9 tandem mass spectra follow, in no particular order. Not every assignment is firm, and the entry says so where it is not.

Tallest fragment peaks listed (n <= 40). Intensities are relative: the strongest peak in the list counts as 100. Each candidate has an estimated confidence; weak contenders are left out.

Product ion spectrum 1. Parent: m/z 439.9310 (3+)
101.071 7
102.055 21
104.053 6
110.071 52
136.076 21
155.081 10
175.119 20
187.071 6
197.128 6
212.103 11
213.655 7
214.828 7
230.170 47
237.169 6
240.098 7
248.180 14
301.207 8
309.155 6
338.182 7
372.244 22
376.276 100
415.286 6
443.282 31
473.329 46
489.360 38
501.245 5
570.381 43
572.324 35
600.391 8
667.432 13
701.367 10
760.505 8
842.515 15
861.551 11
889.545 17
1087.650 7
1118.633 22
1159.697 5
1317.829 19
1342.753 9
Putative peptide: (tmt)-AAAEEQIK(tmt) [0.99]
Formula: C52[13C]8H102N12[15N]2O18; Share of listed intensity explained: 45%; Cleavages seen: 7 of 7; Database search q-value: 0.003; Source protein: Importin-9 (IPO9, Q96P70); Protein's organism: Homo sapiens
Peak identities:
- imm Q, 101.071
- imm E, 102.055
- intact tag, 230.170
- b1, 301.207
- b2, 372.244
- y1, 376.276
- a3, 415.286
- b3, 443.282
- y2, 489.360
- b4, 572.324
- y3-NH3, 600.391
- b5, 701.367

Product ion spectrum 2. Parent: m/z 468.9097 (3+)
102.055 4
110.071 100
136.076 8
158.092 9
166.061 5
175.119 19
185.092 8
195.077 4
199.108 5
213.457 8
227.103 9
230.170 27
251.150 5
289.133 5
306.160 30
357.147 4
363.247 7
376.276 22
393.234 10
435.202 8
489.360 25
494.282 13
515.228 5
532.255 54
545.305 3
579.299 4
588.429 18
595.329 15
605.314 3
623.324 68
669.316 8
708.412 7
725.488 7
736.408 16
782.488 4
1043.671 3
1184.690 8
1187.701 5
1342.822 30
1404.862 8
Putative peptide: (tmt)-YTEIHPEMR [0.99]
Formula: C59[13C]4H98N15[15N]O18S; Share of listed intensity explained: 71%; Cleavages seen: 8 of 8; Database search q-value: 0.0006; Source protein: ADP-ribosyl cyclase/cyclic ADP-ribose hydrolase 1 (CD38, P28907); Protein's organism: Homo sapiens
Peak identities:
- imm E, 102.055
- imm H, 110.071
- imm Y, 136.076
- y1-NH3, 158.092
- y1, 175.119
- PE-CO internal, 199.108
- PE internal, 227.103
- intact tag, 230.170
- IH internal, 251.150
- y2-NH3, 289.133
- y2, 306.160
- b1, 393.234
- y3, 435.202
- b2, 494.282
- y4-NH3, 515.228
- y4, 532.255
- a3, 595.329
- b3-H2O, 605.314
- b3, 623.324
- y5, 669.316
- a4, 708.412
- b4, 736.408

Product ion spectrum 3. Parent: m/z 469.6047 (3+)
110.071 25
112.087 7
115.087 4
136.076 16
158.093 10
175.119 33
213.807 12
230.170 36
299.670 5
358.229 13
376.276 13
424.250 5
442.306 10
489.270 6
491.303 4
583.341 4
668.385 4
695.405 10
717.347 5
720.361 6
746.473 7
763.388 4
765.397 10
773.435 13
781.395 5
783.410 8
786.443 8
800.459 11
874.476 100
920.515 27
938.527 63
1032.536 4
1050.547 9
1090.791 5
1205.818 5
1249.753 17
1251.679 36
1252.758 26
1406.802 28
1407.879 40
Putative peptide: (tmt)-QTSDRVDK(tmt) [0.90]
Formula: C53[13C]8H105N15[15N]2O20; Share of listed intensity explained: 17%; Cleavages seen: 4 of 7; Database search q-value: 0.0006; Source protein: Dedicator of cytokinesis protein 6 (DOCK6, Q96HP0); Protein's organism: Homo sapiens
Peak identities:
- imm R-NH3, 112.087
- intact tag, 230.170
- b1, 358.229
- y1, 376.276
- y2, 491.303
- y4, 746.473
- y7-NH3, 1032.536
- parent, 1406.802

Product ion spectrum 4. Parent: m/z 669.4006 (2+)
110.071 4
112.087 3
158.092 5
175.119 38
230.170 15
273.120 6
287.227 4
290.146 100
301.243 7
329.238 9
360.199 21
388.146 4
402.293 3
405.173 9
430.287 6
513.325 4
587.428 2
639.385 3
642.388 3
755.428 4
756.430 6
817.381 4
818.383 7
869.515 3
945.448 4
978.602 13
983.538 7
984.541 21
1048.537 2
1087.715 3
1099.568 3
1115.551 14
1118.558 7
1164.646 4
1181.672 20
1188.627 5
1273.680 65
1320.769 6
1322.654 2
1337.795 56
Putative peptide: (tmt)-K(tmt)IYDGGAR [0.90]
Formula: C54[13C]8H102N14[15N]2O16; Share of listed intensity explained: 30%; Cleavages seen: 3 of 7; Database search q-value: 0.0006; Source protein: Claudin-18 (CLDN18, P56856); Protein's organism: Homo sapiens
Peak identities:
- imm R-NH3, 112.087
- y1-NH3, 158.092
- y1, 175.119
- intact tag, 230.170
- y4, 360.199
- b1, 587.428
- b4, 978.602
- parent, 1337.795

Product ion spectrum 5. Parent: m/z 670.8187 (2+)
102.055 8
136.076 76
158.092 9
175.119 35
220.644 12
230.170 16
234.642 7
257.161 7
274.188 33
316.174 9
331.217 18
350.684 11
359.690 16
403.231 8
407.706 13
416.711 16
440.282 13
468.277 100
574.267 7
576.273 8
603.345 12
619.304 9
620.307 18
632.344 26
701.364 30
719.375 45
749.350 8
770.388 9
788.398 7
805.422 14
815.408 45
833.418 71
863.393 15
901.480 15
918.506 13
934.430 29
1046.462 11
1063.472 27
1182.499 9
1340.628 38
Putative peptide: (tmt)-ADFSDNESAR [0.60]
Peak identities:
- imm E, 102.055
- y1-NH3, 158.092
- y1, 175.119
- intact tag, 230.170
- y5, 576.273
- parent, 1340.628

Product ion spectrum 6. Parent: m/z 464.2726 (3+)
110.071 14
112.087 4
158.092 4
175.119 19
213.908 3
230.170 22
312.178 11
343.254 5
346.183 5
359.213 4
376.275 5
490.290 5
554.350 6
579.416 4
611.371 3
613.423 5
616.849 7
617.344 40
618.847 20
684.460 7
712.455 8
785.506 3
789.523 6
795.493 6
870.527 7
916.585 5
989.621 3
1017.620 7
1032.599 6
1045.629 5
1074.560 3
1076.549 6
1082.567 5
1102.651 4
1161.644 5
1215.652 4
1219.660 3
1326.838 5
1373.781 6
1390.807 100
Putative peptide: (tmt)-EISK(tmt)EGNR [0.90]
Formula: C53[13C]8H105N15[15N]2O19; Share of listed intensity explained: 46%; Cleavages seen: 5 of 7; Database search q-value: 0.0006; Source protein: Isoform 2 of Dermokine (DMKN, Q6E0U4-2); Protein's organism: Homo sapiens
Peak identities:
- imm R-NH3, 112.087
- y1-NH3, 158.092
- y1, 175.119
- intact tag, 230.170
- y3, 346.183
- b1, 359.213
- b4, 916.585
- y7, 1032.599
- b5, 1045.629
- b6, 1102.651
- parent, 1390.807

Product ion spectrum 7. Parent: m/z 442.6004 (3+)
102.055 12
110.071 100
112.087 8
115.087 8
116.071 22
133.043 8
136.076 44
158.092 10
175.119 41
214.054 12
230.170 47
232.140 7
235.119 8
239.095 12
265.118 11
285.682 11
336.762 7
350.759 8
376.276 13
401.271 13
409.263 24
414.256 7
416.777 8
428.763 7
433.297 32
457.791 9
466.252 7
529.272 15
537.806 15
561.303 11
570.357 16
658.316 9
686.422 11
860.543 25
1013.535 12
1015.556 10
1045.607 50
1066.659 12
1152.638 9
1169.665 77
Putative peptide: (tmt)-K(tmt)LC(cam)PHGR [0.95]
Formula: C52[13C]8H102N16[15N]2O13S; Share of listed intensity explained: 34%; Cleavages seen: 4 of 6; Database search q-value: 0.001; Source protein: Fibrillin-1 (FBN1, P35555); Protein's organism: Homo sapiens
Peak identities:
- imm H, 110.071
- imm R-NH3, 112.087
- imm C(cam), 133.043
- y1-NH3, 158.092
- y1, 175.119
- intact tag, 230.170
- y2, 232.140
- b2^2, 350.759
- y4, 466.252
- b3, 860.543

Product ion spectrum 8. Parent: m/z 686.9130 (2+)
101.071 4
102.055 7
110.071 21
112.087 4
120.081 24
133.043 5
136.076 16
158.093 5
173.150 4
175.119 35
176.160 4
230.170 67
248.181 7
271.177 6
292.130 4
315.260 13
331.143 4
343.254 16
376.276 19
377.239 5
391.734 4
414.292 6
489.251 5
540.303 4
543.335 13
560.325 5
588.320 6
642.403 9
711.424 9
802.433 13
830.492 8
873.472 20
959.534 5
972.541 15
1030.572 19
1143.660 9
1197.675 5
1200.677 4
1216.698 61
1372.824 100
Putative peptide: (tmt)-LAEVC(cam)AVLLR [0.99]
Formula: C58[13C]4H110N15[15N]O16S; Share of listed intensity explained: 63%; Cleavages seen: 8 of 9; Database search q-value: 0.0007; Source protein: Bcl-2-related ovarian killer protein (BOK, Q9UMX3); Protein's organism: Homo sapiens
Peak identities:
- imm E, 102.055
- imm R-NH3, 112.087
- imm C(cam), 133.043
- y1-NH3, 158.093
- y1, 175.119
- intact tag, 230.170
- y2-NH3, 271.177
- a1, 315.260
- VC(cam)A internal, 331.143
- b1, 343.254
- b2, 414.292
- b3, 543.335
- b4, 642.403
- b5, 802.433
- y7, 830.492
- b6, 873.472
- y8, 959.534
- b7, 972.541
- y9, 1030.572
- parent, 1372.824

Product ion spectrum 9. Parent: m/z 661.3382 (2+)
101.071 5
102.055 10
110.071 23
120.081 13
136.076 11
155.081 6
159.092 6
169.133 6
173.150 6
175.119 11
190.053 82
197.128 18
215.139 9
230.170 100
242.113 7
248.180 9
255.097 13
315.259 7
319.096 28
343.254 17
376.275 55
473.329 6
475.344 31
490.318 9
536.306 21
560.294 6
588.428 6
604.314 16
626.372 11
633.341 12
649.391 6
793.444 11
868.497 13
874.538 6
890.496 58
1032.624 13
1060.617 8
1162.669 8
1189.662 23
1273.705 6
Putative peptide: (ac)-M(ox)EIPGSLC(cam)K(tmt) [0.99]
Formula: C53[13C]4H97N12[15N]O18S2; Share of listed intensity explained: 55%; Cleavages seen: 7 of 8; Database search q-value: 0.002; Source protein: Bifunctional 3'-phosphoadenosine 5'-phosphosulfate synthase 1 (PAPSS1, O43252); Protein's organism: Homo sapiens
Peak identities:
- imm E, 102.055
- b1, 190.053
- intact tag, 230.170
- PGS internal, 242.113
- b2-CH4SO, 255.097
- b2, 319.096
- y1, 376.275
- y2, 536.306
- y3, 649.391
- y5, 793.444
- y6, 890.496

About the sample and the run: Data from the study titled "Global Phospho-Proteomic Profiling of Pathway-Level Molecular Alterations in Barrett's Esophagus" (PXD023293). organism=Homo sapiens. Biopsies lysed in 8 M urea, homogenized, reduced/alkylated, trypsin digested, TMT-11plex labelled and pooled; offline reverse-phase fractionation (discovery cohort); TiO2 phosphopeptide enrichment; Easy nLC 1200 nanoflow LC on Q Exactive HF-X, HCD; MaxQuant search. Digestion: trypsin. Mass spectrometer: Q Exactive HF-X. Multiply charged fragments may be listed at their singly charged m/z, since the data were charge-deconvoluted.